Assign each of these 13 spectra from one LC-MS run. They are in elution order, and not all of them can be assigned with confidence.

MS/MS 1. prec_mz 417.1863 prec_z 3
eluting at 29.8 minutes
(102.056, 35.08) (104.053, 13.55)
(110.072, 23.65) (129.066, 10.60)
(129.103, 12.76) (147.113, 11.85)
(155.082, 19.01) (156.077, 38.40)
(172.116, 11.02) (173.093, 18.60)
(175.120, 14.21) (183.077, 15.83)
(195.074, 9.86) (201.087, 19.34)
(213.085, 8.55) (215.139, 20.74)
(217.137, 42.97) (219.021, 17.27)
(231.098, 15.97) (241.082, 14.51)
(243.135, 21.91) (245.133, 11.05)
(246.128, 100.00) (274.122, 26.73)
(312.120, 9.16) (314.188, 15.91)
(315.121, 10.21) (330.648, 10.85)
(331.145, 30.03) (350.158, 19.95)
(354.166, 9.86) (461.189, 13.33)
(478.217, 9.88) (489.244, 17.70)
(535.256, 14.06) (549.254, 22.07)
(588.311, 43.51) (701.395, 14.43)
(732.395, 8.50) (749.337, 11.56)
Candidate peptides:
  EQ(+0.98)LEAEAQGHH (0.98)
Peak identities:
102.056,a1
110.072,imm H
156.077,y1
231.098,a2
241.082,b2-H2O
330.648,y6-H2O++
350.158,y3
354.166,b3-H2O
461.189,y4-NH3
478.217,y4
549.254,y5
749.337,y7

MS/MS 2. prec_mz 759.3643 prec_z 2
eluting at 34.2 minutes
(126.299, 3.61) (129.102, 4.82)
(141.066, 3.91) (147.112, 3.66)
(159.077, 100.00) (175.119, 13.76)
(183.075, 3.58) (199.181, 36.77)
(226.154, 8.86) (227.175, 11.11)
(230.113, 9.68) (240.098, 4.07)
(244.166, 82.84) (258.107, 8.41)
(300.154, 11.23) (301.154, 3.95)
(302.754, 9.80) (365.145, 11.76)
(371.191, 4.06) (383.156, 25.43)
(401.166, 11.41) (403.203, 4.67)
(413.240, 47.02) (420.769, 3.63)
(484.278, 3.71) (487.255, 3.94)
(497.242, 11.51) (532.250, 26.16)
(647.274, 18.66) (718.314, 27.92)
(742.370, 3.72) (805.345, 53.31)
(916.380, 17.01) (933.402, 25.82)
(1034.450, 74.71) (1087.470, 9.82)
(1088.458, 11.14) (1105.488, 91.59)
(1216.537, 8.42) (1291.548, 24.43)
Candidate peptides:
  LLE(+57.02)ATQSADENNR (0.90)
Peak identities:
141.066,internal-SA-H2O
159.077,internal-SA
175.119,y1
199.181,a2
227.175,b2
230.113,internal-TQ
240.098,internal-E(+57.02)A-H2O
258.107,internal-E(+57.02)A
300.154,internal-LE(+57.02)
371.191,internal-LE(+57.02)A
403.203,y3
413.240,b3
484.278,b4
532.250,y4
647.274,y5
718.314,y6
805.345,y7
916.380,y8-NH3
933.402,y8
1034.450,y9
1087.470,y10-H2O
1088.458,y10-NH3
1105.488,y10
1291.548,y11

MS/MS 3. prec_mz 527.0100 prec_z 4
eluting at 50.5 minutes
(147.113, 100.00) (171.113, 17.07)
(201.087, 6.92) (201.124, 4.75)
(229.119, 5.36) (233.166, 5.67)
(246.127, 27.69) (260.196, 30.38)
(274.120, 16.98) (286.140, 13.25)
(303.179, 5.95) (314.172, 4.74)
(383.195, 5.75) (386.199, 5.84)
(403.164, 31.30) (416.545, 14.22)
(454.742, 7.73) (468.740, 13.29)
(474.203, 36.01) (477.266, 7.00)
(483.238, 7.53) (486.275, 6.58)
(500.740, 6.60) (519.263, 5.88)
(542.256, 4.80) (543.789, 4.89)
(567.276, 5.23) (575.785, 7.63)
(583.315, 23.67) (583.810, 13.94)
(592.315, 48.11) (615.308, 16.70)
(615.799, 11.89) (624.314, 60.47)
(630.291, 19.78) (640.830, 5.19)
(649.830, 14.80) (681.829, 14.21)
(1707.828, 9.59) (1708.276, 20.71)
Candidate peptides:
  C(+57.02)LEAVGLDPDM(+15.99)YR(+14.02)IGHTK (0.20)
  C(+57.02)LEAVGLDPD(+14.02)M(+15.99)YRIGHTK (0.20)
  another sequence or form (0.60)
The site of the modification is ambiguous.
Peak identities under the best match:
147.113,y1
171.113,internal-AV
201.087,internal-EA
201.124,internal-LD-CO
229.119,internal-LD
246.127,a2
274.120,b2
286.140,internal-GLD
314.172,internal-LEA
383.195,internal-GLDP
403.164,b3
416.545,y10+++
474.203,b4
543.789,y9-CH4SO++
567.276,y9-NH3++
575.785,y9++
592.315,y10-CH4SO++
615.308,y10-H2O++
615.799,y10-NH3++
624.314,y10++
630.291,b6
649.830,y11-CH4SO++
681.829,y11++

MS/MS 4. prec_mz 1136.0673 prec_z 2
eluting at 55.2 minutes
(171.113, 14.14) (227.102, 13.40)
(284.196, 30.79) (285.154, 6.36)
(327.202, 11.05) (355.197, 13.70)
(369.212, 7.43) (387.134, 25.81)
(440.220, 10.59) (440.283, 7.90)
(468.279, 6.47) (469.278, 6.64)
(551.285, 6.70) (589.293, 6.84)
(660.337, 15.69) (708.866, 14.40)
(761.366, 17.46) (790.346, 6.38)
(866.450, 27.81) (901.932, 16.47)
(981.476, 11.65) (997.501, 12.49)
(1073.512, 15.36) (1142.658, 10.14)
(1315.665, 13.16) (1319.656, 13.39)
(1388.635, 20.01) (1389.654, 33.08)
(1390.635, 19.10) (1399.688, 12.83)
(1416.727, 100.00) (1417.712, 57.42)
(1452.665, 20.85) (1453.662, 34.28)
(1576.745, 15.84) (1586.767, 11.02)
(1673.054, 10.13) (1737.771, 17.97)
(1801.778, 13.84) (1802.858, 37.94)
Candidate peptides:
  AVLANPEC(+57.02)PPQIDWANYK(+57.02)K (0.35)
  another sequence or form (0.65)
Peak identities:
171.113,b2
227.102,internal-PE
284.196,b3
387.134,internal-PEC(+57.02)
469.278,b5
551.285,internal-PPQID
660.337,y10++
708.866,y11++
866.450,y6
901.932,y14++
981.476,y7
1319.656,y10
1388.635,b13-NH3
1399.688,y11-NH3
1416.727,y11
1576.745,y12
1802.858,y14

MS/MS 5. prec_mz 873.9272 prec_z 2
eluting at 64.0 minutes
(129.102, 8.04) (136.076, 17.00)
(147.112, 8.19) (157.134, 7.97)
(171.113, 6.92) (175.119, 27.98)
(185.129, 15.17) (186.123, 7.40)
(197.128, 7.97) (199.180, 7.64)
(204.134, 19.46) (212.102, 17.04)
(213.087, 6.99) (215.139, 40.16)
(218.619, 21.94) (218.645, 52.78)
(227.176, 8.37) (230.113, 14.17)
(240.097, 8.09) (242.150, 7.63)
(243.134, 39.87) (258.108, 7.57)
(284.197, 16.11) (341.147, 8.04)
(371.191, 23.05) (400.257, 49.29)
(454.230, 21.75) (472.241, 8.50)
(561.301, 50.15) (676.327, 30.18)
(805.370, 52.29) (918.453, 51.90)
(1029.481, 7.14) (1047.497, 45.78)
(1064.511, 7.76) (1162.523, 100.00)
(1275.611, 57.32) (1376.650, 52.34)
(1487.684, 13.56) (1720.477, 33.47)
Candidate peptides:
  LEQTLDELEDSLE(+57.02)R (0.70)
  another sequence or form (0.30)
Peak identities:
175.119,y1
212.102,internal-QT-H2O
215.139,a2
230.113,internal-QT
240.097,internal-EQ-H2O
243.134,b2
258.108,internal-EQ
371.191,b3
454.230,b4-H2O
472.241,b4
561.301,y4
676.327,y5
805.370,y6
918.453,y7
1029.481,y8-H2O
1047.497,y8
1162.523,y9
1275.611,y10
1376.650,y11
1487.684,y12-NH3

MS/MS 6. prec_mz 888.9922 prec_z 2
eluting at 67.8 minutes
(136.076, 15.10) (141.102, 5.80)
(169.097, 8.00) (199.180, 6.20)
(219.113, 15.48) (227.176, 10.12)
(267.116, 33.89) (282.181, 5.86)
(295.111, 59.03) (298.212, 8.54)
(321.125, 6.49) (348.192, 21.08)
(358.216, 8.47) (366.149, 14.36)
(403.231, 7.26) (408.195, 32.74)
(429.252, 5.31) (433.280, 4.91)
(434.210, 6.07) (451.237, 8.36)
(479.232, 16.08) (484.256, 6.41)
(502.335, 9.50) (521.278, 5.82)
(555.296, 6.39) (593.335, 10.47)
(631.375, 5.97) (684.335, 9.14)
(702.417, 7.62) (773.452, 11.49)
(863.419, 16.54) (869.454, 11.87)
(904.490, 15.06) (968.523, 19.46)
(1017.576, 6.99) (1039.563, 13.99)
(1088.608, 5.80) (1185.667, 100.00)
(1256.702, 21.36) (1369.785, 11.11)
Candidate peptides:
  YMILAPAIMAAEK(+57.02)VAK (0.70)
  another sequence or form (0.30)
Peak identities:
136.076,imm Y
141.102,internal-AP-CO
169.097,internal-AP
199.180,internal-IL-CO
227.176,internal-IL
267.116,a2
282.181,internal-LAP
295.111,b2
298.212,internal-ILA
358.216,internal-MIL
408.195,b3
429.252,internal-MILA
484.256,internal-PAIMA
502.335,y4
521.278,b4
555.296,internal-PAIMAA
593.335,y11++
631.375,y5
702.417,y6
773.452,y7
904.490,y8
1017.576,y9
1088.608,y10
1185.667,y11
1256.702,y12
1369.785,y13

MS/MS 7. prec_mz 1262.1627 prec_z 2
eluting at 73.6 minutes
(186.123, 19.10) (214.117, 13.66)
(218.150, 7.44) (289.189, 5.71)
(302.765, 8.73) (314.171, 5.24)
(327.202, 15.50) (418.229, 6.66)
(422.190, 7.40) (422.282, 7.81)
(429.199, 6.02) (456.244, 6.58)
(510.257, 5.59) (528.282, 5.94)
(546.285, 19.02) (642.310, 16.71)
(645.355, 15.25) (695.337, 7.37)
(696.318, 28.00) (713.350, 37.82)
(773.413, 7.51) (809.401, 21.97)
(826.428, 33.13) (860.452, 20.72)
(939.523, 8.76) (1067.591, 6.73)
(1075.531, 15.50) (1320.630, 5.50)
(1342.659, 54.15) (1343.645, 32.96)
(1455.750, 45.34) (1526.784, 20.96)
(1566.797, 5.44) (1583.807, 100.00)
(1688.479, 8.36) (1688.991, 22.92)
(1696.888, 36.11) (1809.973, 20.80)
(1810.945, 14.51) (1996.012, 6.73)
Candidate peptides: no reliable match

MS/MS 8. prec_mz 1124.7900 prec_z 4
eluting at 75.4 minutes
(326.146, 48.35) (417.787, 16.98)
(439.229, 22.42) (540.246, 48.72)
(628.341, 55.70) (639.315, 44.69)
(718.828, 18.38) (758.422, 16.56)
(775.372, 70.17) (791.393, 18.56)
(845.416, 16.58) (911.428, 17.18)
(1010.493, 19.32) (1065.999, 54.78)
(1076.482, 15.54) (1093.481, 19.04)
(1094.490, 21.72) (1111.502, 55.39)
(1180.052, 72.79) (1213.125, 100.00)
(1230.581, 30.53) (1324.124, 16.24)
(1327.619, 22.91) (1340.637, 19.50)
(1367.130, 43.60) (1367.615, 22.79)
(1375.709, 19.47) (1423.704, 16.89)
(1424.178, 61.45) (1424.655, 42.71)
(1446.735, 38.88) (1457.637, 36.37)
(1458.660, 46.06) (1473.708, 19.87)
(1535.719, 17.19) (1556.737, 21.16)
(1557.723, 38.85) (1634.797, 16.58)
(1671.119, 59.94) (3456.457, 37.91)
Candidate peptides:
  NPDNVVGQGTEPNNLVISWTPMPEIEHNAPNFHYYVSWK picked at isotope +2 (0.60)
  another sequence or form (0.40)
Peak identities:
326.146,internal-PNN
439.229,internal-PNNL
540.246,b5
639.315,b6
845.416,y6
1065.999,y17++
1093.481,b11-H2O
1094.490,b11-NH3
1111.502,b11
1180.052,y19++
1230.581,y20++
1340.637,y10
1367.130,y22++
1634.797,y27-H2O++

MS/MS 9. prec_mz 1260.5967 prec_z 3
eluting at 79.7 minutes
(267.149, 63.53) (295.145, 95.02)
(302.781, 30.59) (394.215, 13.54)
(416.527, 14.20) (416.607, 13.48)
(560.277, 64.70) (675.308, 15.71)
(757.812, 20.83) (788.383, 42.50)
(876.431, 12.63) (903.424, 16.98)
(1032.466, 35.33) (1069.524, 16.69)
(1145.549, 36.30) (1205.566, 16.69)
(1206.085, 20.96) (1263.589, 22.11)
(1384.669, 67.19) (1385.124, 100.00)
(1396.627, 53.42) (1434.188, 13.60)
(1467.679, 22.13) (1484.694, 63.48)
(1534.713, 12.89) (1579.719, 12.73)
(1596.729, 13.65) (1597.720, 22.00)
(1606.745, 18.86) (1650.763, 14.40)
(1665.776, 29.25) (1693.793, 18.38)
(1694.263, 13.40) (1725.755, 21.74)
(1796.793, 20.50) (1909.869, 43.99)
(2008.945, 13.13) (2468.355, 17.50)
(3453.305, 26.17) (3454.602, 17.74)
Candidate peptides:
  FFVSSGSVTVNEDSSVQ(+0.98)VLAEEAHNIEDIDANEAR (0.70)
  FFVSSGSVTVN(+0.98)EDSSVQVLAEEAHNIEDIDANEAR (0.15)
  FFVSSGSVTVNEDSSVQVLAEEAHNIEDIDANEAR picked at isotope +1 (0.10)
Peak identities under the best match:
267.149,a2
295.145,b2
394.215,b3
560.277,y5
675.308,y6
788.383,y7
903.424,y8
1032.466,y9
1069.524,y19++
1145.549,y10
1206.085,y22++
1263.589,y23++
1385.124,y25++
1396.627,y12
1467.679,y13
1534.713,y28++
1579.719,y14-NH3
1596.729,y14
1597.720,y30-H2O++
1606.745,y30++
1693.793,y32++
1694.263,b32-H2O++
1725.755,y15
1796.793,y16
1909.869,y17
2008.945,y18

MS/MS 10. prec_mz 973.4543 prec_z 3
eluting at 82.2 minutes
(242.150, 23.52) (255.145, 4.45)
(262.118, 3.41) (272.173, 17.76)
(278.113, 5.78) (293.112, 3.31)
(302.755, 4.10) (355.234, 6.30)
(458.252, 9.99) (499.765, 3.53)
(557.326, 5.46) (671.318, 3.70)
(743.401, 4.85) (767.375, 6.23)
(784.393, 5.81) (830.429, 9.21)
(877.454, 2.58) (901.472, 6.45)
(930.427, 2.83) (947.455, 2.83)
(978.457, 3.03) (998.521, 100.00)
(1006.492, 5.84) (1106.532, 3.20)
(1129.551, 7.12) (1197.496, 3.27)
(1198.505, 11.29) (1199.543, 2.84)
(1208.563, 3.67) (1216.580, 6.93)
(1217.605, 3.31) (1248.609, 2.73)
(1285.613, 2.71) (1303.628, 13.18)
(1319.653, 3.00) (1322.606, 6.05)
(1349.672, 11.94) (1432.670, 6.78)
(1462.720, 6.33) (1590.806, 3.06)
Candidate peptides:
  WLENQLYNFNYESSMPASWVWPR picked at isotope +1 (0.98)
Peak identities:
242.150,internal-QL
255.145,y2-NH3
262.118,internal-NF
272.173,y2
278.113,internal-YN
293.112,internal-YE
458.252,y3
499.765,y8++
557.326,y4
671.318,b5
743.401,y5
767.375,b6-NH3
784.393,b6
830.429,y6
901.472,y7
930.427,b7-NH3
947.455,b7
998.521,y8
1129.551,y9
1199.543,y10-NH3
1208.563,b9
1216.580,y10
1285.613,y11-H2O
1303.628,y11
1322.606,b10
1432.670,y12

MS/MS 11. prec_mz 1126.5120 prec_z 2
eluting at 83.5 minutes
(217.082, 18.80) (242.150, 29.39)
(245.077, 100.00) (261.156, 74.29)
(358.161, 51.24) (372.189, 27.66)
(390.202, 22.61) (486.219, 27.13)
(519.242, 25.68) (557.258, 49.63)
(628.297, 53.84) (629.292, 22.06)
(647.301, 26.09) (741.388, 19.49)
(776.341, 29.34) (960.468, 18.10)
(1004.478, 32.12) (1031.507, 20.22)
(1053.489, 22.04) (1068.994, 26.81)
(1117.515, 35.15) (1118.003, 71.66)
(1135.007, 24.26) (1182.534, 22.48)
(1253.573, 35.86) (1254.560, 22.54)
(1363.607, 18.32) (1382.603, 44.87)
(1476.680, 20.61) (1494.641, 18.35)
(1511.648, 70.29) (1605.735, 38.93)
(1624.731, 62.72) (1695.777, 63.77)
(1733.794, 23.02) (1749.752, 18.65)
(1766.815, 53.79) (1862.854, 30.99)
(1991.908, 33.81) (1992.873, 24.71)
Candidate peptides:
  DELQAALEEAEAALEQEENK and a sodium ion in place of a proton (+21.982 Da), position not fixed by the fragments (0.90)
Peak identities:
217.082,a2
242.150,internal-LQ
245.077,b2
261.156,y2
358.161,b3
372.189,y3-H2O
390.202,y3
486.219,b4
519.242,y4
557.258,b5
628.297,b6
629.292,y5-H2O
647.301,y5
741.388,b7
776.341,y6
960.468,y8
1004.478,y18++
1031.507,y9
1053.489,b10-NH3
1068.994,y19++
1117.515,parent-H2O++
1118.003,parent-NH3++
1182.534,y10
1253.573,y11
1363.607,b13
1382.603,y12
1476.680,b14
1494.641,y13-NH3
1511.648,y13
1605.735,b15
1624.731,y14
1695.777,y15
1733.794,b16
1766.815,y16
1862.854,b17
1991.908,b18

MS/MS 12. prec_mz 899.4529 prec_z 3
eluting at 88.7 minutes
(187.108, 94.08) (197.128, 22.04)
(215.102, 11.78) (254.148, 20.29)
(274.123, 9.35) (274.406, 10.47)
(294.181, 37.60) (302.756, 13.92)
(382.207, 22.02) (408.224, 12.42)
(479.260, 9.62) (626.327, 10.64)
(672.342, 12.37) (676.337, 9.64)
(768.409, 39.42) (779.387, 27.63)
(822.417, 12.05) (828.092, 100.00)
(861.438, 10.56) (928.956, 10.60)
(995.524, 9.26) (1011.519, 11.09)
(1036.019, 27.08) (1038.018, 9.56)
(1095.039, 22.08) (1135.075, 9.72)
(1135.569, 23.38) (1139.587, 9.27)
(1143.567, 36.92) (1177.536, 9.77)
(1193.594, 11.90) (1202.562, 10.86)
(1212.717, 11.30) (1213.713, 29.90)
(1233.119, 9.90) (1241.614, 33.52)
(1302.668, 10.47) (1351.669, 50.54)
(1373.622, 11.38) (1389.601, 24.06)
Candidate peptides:
  DVPVGQLLC(+57.02)IIVPDQGSVAAFANFK + a calcium ion in place of two protons (+37.947 Da) (site open) (0.40)
  another sequence or form (0.60)
Peak identities:
187.108,a2
197.128,internal-VP
215.102,b2
254.148,internal-PVG
274.123,internal-LC(+57.02)
294.181,y2
382.207,internal-PVGQ
408.224,y3
479.260,y4
626.327,y5
768.409,y7
1011.519,y10
1139.587,y11
1143.567,y21++
1233.119,y23-NH3++
1241.614,y23++
1389.601,y13

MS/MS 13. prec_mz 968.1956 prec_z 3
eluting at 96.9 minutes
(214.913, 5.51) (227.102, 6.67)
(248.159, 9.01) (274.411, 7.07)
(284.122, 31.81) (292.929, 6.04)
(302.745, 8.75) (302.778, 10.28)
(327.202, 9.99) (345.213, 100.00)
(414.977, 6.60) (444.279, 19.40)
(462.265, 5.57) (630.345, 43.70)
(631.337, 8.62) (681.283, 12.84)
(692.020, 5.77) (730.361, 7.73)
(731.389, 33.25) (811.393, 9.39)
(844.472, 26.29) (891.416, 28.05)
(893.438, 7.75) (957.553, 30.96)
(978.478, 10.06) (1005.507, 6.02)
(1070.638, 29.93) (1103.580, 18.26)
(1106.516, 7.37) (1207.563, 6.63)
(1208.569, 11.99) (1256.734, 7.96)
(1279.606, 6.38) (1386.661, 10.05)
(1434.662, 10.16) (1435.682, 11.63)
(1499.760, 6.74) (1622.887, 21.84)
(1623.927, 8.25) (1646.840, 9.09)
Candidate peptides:
  VLPAAD(-18.01)GGTEPLPEGLFWLLLTGEVPTK (0.25)
  VLPAADGGTE(-18.01)PLPEGLFWLLLTGEVPTK (0.05)
  another sequence or form (0.70)
The site of the modification is ambiguous.
Peak identities under the best match:
227.102,internal-EP
248.159,y2
284.122,internal-PEG
327.202,y3-H2O
345.213,y3
444.279,y4
630.345,y6
731.389,y7
844.472,y8
893.438,b10
957.553,y9
1070.638,y10
1103.580,b12
1256.734,y11
1386.661,b15
1499.760,b16
1646.840,b17

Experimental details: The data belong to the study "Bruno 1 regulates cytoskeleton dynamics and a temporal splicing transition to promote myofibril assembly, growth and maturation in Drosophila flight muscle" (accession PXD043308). The sample analysed here came from Drosophila melanogaster. Sample details: material: flight muscle. The protein sample was treated with trypsin for digestion. Mass spectrometer Q Exactive HF, fragmentation HCD.